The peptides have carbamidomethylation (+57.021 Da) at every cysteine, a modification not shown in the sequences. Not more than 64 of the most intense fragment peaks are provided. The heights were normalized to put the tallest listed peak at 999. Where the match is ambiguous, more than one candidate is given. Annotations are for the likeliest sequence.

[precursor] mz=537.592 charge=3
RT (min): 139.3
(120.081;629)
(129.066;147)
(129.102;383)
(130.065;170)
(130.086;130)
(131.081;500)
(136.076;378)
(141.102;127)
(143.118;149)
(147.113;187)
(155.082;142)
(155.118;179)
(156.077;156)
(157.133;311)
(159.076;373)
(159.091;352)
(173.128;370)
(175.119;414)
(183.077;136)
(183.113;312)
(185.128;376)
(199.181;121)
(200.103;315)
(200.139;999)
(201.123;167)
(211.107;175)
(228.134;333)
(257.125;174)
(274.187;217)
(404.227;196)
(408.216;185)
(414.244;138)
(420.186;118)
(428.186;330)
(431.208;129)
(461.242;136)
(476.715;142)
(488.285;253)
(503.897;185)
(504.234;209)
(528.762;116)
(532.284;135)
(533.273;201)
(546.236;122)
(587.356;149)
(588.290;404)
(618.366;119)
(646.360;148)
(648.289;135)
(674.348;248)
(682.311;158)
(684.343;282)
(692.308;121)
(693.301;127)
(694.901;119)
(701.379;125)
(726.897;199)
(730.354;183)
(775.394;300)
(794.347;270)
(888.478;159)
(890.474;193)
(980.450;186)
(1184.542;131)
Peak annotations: 147.113 -> y1 | 431.208 -> y3 | 546.236 -> y4 | 693.301 -> y5 | 794.347 -> y6 | 980.450 -> y8 | 1184.542 -> y10 | 228.134 -> b2 | 129.102 -> y1-H2O | 130.086 -> y1-NH3 | 730.354 -> y6-CH4SO | 648.289 -> y11-NH3 2+ | 211.107 -> b2-NH3 | 200.139 -> a2 | 257.125 -> internal AQG | 420.186 -> internal QGFS | 120.081 -> imm F
Sequence: NLAQGFSVTFDHM[+15.9949]K
Confidence in the match: 0.99
Elemental formula: C71H107N19O22S
Measured neutral mass: 1609.754 Da
Order not shown by the fragments: N1-L2, A3-Q4, G5-F6, S7-V8, H12-M13

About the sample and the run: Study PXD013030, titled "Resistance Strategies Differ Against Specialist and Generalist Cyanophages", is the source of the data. Recorded for this sample: organism: Synechococcus; treatment: cyanophage infection. Protein cleavage by trypsin. Instrument: Q Exactive, HCD.